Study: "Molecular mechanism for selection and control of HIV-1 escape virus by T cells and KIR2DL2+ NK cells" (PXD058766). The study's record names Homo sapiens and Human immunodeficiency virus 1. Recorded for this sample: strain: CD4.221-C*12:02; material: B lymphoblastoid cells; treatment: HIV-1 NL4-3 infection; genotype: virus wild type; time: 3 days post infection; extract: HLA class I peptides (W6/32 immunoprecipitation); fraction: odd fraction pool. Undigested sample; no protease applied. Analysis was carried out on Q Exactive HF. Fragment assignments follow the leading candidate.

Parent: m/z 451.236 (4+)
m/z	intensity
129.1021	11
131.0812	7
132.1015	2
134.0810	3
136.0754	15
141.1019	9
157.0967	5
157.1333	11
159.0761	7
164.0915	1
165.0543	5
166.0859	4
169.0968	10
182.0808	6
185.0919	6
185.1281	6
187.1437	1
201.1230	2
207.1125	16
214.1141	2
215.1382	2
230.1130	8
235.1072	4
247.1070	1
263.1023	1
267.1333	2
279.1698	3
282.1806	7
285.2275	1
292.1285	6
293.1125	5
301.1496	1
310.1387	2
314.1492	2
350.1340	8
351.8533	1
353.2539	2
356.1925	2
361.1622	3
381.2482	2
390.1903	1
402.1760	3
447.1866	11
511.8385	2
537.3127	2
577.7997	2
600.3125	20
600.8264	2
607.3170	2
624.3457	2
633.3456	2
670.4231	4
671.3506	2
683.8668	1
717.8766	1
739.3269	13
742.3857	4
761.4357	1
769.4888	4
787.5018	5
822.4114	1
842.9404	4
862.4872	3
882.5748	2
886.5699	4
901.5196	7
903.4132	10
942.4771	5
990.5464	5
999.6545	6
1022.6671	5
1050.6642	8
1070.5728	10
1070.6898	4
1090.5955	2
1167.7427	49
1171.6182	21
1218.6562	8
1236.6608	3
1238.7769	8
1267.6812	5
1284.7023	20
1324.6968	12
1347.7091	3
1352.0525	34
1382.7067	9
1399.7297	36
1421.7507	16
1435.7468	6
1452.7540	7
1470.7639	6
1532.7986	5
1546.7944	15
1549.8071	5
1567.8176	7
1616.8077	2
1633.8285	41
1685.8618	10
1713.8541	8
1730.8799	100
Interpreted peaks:
  182.0808 y1
  310.1387 y2
  942.4771 y7
  1070.5728 y8
  1171.6182 y9
  1284.7023 y10
  1399.7297 y11
  1546.7944 y12
  1633.8285 y13
  1730.8799 y14
  169.0968 b2
  292.1285 y2-H2O
  293.1125 y2-NH3
  577.7997 y9-NH3++
  1267.6812 y10-NH3
  1382.7067 y11-NH3
  1616.8077 y13-NH3
  1713.8541 y14-NH3
  141.1019 a2
  157.0967 int(PS-CO)
  185.0919 int(PS)
  187.1437 int(IT-CO)
  207.1125 int(SF-CO)
  215.1382 int(IT)
  235.1072 int(SF)
  263.1023 int(FD)
  350.1340 int(SFD)
  447.1866 int(PSFD)
  136.0754 imm Y
Best match: APSFDITKFRSNKQY
Confidence in the match: 99%
Alternatives: none in contention
Mods: none; Calculated monoisotopic mass: 1800.9159 Da; Explained intensity: 48%; Cleavages seen: 10 of 14; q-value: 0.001; Organism: Homo sapiens; Observed mass: 1800.915 Da